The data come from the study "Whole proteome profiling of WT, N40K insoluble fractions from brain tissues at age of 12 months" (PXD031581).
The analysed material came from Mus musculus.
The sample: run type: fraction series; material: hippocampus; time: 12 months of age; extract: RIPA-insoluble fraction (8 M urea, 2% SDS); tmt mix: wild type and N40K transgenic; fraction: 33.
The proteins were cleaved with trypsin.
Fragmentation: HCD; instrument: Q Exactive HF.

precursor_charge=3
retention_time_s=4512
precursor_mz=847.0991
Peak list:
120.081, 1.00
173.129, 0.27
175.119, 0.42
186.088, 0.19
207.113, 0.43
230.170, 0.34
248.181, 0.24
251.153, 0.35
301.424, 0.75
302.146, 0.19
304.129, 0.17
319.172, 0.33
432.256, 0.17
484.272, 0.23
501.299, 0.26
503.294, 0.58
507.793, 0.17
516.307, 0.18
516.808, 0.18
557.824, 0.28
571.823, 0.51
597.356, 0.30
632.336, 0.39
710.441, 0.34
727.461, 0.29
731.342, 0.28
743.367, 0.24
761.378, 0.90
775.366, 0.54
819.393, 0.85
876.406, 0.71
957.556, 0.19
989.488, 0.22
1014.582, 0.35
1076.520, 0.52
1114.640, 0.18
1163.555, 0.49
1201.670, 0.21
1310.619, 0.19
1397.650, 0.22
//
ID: (tmt)-RDLLTEGQSFSSLDEEALGSR
Match probability: 0.99
Alternative assignments: none
Mods: a TMT 6/10/11-plex tag on the N-terminus | Molecular formula: C104[13C]4H176N29[15N]O40 | Calculated mass: 2538.2765 Da | Error: -0.4 ppm | Intensity explained: 69% | Species: Mus musculus | Neutral mass: 2538.275 Da | Order not shown by the fragments: R1-D2, T5-E6, G19-S20
Ion assignments:
120.081: Imm-F
175.119: y(1)+
186.088: int(GQ)
230.170: tag ion
251.153: b(2)++
302.146: y(3)-NH3+
319.172: y(3)+
432.256: y(4)+
484.272: b(2)-NH3+
501.299: b(2)+
503.294: y(5)+
507.793: b(7)++
571.823: b(8)++
597.356: b(3)-NH3+
632.336: y(6)+
710.441: b(4)-NH3+
727.461: b(4)+
743.367: y(7)-H2O+
761.378: y(7)+
876.406: y(8)+
957.556: b(6)+
989.488: y(9)+
1014.582: b(7)+
1076.520: y(10)+
1163.555: y(11)+
1310.619: y(12)+
1397.650: y(13)+